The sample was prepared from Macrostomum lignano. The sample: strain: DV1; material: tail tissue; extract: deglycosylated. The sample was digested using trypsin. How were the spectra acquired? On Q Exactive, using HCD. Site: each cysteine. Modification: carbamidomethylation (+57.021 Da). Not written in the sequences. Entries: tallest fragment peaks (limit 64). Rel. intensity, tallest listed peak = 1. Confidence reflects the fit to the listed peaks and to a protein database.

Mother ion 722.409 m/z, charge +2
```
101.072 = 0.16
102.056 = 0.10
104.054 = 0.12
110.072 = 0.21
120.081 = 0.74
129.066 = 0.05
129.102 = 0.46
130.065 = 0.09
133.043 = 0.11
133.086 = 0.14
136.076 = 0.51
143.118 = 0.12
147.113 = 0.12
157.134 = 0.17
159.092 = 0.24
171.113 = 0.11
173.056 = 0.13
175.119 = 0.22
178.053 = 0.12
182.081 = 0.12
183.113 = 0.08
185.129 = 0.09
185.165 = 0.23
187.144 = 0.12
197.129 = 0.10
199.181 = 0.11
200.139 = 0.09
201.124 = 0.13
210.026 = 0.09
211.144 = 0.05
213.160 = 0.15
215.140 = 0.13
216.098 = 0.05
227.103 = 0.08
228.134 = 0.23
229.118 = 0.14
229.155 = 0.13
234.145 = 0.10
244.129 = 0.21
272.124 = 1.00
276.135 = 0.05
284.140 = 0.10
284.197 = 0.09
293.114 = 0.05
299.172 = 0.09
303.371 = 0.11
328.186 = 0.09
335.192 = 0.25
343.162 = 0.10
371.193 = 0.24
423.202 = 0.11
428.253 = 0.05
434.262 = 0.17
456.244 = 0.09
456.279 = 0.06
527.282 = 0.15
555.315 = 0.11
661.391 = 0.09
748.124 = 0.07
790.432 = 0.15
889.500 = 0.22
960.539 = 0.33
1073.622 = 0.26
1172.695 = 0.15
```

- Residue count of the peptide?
  Residues: 14.

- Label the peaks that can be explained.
  102.056 (imm(E)), 129.102 (y1-H2O), 147.113 (y1), 173.056 (b2), 234.145 (y2), 244.129 (a3), 272.124 (b3), 284.197 (internal-VLA), 335.192 (y3), 343.162 (internal-VEN), 371.193 (b4), 428.253 (internal-NIVT), 434.262 (y4), 456.244 (internal-VENI), 555.315 (b6), 661.391 (y6), 790.432 (y7), 889.500 (y8), 960.539 (y9), 1073.622 (y10), 1172.695 (y11)

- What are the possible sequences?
    DGVVLAVENIVTSK 99%